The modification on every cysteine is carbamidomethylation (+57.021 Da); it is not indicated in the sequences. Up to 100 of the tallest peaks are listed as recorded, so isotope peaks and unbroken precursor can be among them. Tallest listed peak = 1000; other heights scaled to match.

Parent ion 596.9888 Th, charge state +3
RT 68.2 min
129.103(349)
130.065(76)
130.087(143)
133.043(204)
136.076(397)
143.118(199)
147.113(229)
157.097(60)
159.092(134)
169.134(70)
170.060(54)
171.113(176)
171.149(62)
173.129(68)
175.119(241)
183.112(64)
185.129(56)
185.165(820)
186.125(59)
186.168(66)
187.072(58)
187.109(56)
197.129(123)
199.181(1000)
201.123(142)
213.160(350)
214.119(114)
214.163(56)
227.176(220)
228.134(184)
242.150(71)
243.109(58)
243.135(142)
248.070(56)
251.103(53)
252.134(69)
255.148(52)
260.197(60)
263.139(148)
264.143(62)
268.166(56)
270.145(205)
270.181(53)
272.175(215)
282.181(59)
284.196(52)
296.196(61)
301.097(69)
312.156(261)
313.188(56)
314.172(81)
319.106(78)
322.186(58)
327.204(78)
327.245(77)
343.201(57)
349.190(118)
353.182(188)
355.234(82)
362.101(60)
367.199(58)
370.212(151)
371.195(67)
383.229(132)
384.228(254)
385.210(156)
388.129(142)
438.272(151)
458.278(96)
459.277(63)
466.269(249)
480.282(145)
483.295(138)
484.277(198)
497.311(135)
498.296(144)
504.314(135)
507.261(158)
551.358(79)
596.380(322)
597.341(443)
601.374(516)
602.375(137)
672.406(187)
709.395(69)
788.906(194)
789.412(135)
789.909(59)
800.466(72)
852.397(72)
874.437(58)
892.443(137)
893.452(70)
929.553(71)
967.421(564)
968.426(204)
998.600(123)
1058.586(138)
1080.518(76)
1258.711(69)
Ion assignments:
129.10	y1-H2O
130.09	y1-NH3
133.04	immonium C(cam)
147.11	y1
185.17	a2
186.17	a2 iso1
213.16	b2
214.16	b2 iso1
260.20	y2
301.10	int CSA-H2O
319.11	int CSA
504.31	y4
601.37	y5
602.38	y5 iso1
672.41	y6
788.91	y14++
789.41	y14++ iso1
789.91	y14++ iso2
929.55	y8
1058.59	y9
1258.71	y11
Potential peptides:
1. VLCSASIEEKAPPFLK	almost certain, 99%
PTMs: only the fixed ones
Formula: C81H133N19O24S
Calculated monoisotopic mass: 1787.9492 Da
Error: -2.6 ppm
Explained intensity: 27%
Backbone bonds with an ion: 9 of 15
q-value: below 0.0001
From protein: Ribonuclease PH (rph, A1AXY3)
Position in protein: 38-53
Organism: Paracoccus denitrificans
Measured neutral mass: 1787.945 Da
Residues the ladder does not order: V1-L2, C3-A5, S6-I7, E9-K10, P13-F14
Likely co-fragmented peptide: LIDDMVASAMK/2 at m/z 597.30, with b2 227.18, y3 349.19, y5 507.26, y8 852.40, y9 967.42

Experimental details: Source species: Paracoccus denitrificans PD1222. The sample: strain: PD1222; material: cells; time: mid-exponential phase; extract: SDS lysate, tryptic peptides (SP3). Proteolysis: trypsin. Instrument for these spectra: Q Exactive.